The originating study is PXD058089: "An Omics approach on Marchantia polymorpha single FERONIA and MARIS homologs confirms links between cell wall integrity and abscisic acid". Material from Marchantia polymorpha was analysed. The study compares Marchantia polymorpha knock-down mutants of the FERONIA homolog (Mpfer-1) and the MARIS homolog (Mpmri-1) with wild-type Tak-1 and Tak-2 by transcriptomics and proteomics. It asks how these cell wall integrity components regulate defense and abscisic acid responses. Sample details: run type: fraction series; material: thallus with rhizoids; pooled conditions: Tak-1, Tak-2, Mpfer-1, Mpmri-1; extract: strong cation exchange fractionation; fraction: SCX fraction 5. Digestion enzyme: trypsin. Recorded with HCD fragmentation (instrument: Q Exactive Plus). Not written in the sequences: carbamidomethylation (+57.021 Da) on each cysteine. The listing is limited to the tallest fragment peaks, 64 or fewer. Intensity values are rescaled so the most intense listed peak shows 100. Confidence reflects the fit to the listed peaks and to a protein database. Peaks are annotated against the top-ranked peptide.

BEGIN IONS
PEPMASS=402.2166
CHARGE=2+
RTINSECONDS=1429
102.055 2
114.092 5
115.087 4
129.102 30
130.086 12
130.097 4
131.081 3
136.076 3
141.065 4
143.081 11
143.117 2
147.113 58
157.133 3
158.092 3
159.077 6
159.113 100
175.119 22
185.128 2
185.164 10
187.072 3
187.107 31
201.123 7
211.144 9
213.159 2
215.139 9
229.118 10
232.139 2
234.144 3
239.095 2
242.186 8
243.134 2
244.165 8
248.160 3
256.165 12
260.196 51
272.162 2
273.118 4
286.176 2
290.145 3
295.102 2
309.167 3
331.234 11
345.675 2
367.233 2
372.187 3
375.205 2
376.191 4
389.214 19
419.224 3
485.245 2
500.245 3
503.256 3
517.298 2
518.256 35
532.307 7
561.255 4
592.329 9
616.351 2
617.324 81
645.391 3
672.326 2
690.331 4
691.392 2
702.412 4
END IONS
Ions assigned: imm E (102.055); y1-NH3 (158.092); a2 (159.113); y1 (175.119); b2 (187.107); internal-VE-CO (201.123); internal-VE (229.118); y2-NH3 (273.118); b3 (286.176); y2 (290.145); y5(2+) (309.167); y3-NH3 (372.187); y3 (389.214); y4-H2O (500.245); y4 (518.256); y5 (617.324)
Peptide: SVVEVDR (prob. 0.99)
Modified residues: none; Precursor mass error: +0.2 ppm; Matched intensity: 49%; Measured neutral mass: 802.419 Da